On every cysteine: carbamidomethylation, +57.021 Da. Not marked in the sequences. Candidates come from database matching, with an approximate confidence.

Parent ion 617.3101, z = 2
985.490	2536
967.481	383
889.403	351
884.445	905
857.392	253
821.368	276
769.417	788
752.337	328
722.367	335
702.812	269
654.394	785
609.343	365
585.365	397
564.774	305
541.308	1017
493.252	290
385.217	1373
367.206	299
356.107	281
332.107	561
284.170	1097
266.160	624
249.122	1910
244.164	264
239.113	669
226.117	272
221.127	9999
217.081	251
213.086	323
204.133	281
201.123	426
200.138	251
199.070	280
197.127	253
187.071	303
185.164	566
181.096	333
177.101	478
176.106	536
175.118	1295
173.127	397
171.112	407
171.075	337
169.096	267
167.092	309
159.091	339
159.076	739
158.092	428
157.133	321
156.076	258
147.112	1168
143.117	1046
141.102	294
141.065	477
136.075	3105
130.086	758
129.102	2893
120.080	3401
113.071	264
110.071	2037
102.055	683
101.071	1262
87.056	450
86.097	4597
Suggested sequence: TFTDDLGVTHK - secure
Molecular formula: C54H84N14O19 | Precursor mass error: +1.6 ppm | Share of listed intensity explained: 70% | Source protein: Uncharacterized protein (PTTT1_LOCUS6327, A0A8J9X1K3) | Neutral mass: 1232.606 Da | Stretches of unproven order: T1-F2, G7-V8
Fragment ions:
- y1 +K, 147.112
- y2 +H, 284.170
- y3 +T, 385.217
- y5 +GV, 541.308
- y6 +L, 654.394
- y7 +D, 769.417
- y8 +D, 884.445
- y9 +T, 985.490
- y9(2+), 493.252
- b2 +TF, 249.122
- y1-H2O, 129.102
- y1-NH3, 130.086
- y2-H2O, 266.160
- y3-H2O, 367.206
- y9-H2O, 967.481
- a2, 221.127
- int LG-CO, 143.117
- int LG, 171.112
- int VT-CO, 173.127
- int TD-H2O, 199.070
- int VT, 201.123
- int TD, 217.081
- int TH, 239.113
- int TDD, 332.107
- imm. L/I, 86.097
- imm. H, 110.071
- imm. F, 120.080

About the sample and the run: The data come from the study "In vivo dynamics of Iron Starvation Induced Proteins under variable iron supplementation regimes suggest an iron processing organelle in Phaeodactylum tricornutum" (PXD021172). Species of origin: Phaeodactylum tricornutum. Experimental condition: material: cells. The proteins underwent trypsin digestion. For these measurements the instrument was Q Exactive Plus.